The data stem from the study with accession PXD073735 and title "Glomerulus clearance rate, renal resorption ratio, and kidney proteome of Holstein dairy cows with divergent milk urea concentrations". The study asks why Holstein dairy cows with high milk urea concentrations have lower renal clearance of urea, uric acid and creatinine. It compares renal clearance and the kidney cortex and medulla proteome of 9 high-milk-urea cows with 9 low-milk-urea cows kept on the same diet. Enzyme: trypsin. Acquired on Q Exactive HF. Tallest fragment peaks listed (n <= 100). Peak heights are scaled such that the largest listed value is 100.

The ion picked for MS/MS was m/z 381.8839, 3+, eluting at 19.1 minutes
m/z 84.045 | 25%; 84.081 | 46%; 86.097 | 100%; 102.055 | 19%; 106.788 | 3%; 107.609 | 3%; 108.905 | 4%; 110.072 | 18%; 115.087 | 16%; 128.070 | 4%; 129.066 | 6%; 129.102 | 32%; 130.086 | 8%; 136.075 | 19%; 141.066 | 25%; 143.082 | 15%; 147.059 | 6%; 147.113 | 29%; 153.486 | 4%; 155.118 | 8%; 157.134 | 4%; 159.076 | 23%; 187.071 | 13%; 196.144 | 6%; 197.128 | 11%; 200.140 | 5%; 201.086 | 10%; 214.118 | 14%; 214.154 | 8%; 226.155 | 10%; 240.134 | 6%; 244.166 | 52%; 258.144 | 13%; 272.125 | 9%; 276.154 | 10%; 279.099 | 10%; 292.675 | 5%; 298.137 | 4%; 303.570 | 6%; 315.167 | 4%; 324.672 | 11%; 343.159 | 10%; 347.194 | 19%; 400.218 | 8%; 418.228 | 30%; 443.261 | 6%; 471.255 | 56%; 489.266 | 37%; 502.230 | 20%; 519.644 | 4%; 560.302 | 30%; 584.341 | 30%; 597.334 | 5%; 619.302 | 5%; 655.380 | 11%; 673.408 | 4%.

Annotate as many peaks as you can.
ion	m/z
imm. E-H2O	84.045
imm. K-NH3	84.081
imm. L/I	86.097
imm. E	102.055
internal AA-CO	115.087
y1-H2O	129.102
y1-NH3	130.086
internal AA	143.082
y1	147.113
b2	200.140
internal AE	201.086
internal AAA	214.118
y2-H2O	258.144
internal AEA	272.125
y2	276.154
b6++	292.675
internal AEAA	343.159
y3	347.194
b4	400.218
y4	418.228
a5	443.261
b5	471.255
y5	489.266
y6	560.302
b6	584.341
b7	655.380

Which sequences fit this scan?
KAEAALAAAAEK
Confidence: 0.99

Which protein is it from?
Selenoprotein H (SELENOH, A0AAA9TXF1), residues 9 to 20.

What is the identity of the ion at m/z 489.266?
It is y5 at m/z 489.266: the last 5 residues (AAAEK), charge 1+.

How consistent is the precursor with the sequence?
The expected m/z is 381.8838, making the error +0.3 ppm.

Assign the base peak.
The peak at m/z 86.097 is imm. L/I: the immonium ion of leucine or isoleucine.